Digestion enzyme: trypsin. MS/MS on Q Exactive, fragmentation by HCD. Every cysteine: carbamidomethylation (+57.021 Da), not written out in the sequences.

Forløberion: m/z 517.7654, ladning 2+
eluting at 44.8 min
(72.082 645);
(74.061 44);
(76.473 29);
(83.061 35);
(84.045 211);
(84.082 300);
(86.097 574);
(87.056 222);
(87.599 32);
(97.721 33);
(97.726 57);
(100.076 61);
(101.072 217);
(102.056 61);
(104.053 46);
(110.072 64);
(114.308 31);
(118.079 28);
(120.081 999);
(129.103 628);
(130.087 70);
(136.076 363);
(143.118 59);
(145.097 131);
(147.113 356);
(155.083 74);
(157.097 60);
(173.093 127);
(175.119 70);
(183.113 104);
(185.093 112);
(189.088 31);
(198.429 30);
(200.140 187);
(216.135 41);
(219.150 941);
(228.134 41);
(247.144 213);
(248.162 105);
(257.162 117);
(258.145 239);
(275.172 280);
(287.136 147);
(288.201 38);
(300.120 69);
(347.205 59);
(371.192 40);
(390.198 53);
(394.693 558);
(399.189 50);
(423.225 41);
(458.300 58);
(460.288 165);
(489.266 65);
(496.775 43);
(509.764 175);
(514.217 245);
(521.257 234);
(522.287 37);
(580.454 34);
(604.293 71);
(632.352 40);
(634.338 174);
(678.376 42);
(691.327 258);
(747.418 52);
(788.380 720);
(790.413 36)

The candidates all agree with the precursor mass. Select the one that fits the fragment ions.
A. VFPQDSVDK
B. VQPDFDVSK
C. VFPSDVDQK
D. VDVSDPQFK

Pick C, VFPSDVDQK. Ion types: b and y; matched: 5 for A, 2 for B, 9 for C and 1 for D.

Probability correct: 99%
Annotated peaks:
Imm-V	72.082
Imm-Q-NH3	84.045
Imm-K-NH3	84.082
Imm-Q	101.072
Imm-F	120.081
y1-H2O	129.103
y1-NH3	130.087
y1	147.113
int(PS-CO)	157.097
int(PS)	185.093
a2	219.150
b2	247.144
y2-H2O	257.162
y2-NH3	258.145
y2	275.172
int(PSD)	300.120
y3	390.198
y7++	394.693
int(PSDV)	399.189
y4	489.266
int(PSDVD)	514.217
y5	604.293
y6	691.327
y7	788.380